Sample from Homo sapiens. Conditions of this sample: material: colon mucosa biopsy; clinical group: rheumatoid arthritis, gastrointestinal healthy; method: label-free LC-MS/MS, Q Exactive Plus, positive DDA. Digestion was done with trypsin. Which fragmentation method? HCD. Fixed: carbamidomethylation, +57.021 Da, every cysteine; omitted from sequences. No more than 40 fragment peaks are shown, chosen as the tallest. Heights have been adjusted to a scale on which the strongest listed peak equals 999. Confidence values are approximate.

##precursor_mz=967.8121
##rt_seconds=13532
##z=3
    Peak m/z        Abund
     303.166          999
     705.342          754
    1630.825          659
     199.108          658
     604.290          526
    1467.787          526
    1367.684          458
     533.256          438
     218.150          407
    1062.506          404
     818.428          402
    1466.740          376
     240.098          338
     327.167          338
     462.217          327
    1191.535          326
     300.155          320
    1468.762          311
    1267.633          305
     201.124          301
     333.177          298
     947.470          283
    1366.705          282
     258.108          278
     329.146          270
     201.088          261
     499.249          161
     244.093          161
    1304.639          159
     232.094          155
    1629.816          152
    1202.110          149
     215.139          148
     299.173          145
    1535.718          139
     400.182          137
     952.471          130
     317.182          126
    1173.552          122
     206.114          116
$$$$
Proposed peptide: VAEQAANDLRAQVTELEDELTAAEDAK with an M+1 precursor - 0.90
Mods: none | Formula: C120H198N34O49 | Theoretical neutral mass: 2899.4047 Da | Cleavages seen: 15 of 26 | Taxon: Homo sapiens | Neutral mass: 2900.414 Da (M+1 peak) | Stretches of unproven order: V1-E3, Q4-A5, A6-Q12, T14-E15, A26-K27
Assignments: y2 +AK at 218.150, y3 +D at 333.177, y4 +E at 462.217, y5 +A at 533.256, y6 +A at 604.290, y7 +T at 705.342, y8 +L at 818.428, y9 +E at 947.470, y10 +D at 1062.506, y11 +E at 1191.535, y12 +L at 1304.639, b3 +VAE at 300.155, b5 +QA at 499.249, b12 at 1267.633, b13 +V at 1366.705, y2-NH3 at 201.124, int(AE) at 201.088, int(LT) at 215.139, int(EQ-H2O) at 240.098, int(EQ) at 258.108, int(AQV) at 299.173, int(AEQ) at 329.146, int(AEQA) at 400.182